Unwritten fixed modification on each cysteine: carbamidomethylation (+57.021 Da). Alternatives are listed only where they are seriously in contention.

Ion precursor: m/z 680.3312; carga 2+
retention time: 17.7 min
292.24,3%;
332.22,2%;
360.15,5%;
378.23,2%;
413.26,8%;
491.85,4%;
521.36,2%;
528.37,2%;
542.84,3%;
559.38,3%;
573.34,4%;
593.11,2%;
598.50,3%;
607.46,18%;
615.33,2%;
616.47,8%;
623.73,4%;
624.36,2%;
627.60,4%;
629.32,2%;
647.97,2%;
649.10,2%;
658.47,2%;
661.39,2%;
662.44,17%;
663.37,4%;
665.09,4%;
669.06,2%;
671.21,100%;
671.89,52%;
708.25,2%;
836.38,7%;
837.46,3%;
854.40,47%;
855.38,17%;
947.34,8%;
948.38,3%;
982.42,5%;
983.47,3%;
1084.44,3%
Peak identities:
413.26	y3
528.37	y4
629.32	y5
854.40	y7
982.42	y8
491.85	y8++
573.34	y9++
623.73	y10++
947.34	b8
1084.44	b9
607.46	b10++
836.38	y7-H2O
360.15	b3-H2O
671.21	precursor-H2O++
855.38	y7 iso1
948.38	b8 iso1
983.47	y8 iso1
Likeliest peptide: [Acetyl]-ATYKPQTDHEK [confident]
Precursor mass error: +0.9 ppm
Bonds covered: 9 of 10
Precursor neutral mass: 1358.648 Da

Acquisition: Source organism: Magallana gigas. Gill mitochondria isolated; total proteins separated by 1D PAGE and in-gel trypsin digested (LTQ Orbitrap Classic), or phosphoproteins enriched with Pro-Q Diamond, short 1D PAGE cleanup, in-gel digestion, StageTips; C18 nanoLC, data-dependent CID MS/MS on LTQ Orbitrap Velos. Sample conditions: material: gill mitochondria; extract: phosphoprotein-enriched mitochondrial proteins. Proteins were digested with trypsin. Precursor fragmentation: CID. MS2 resolution: low (0.5 m/z tolerance).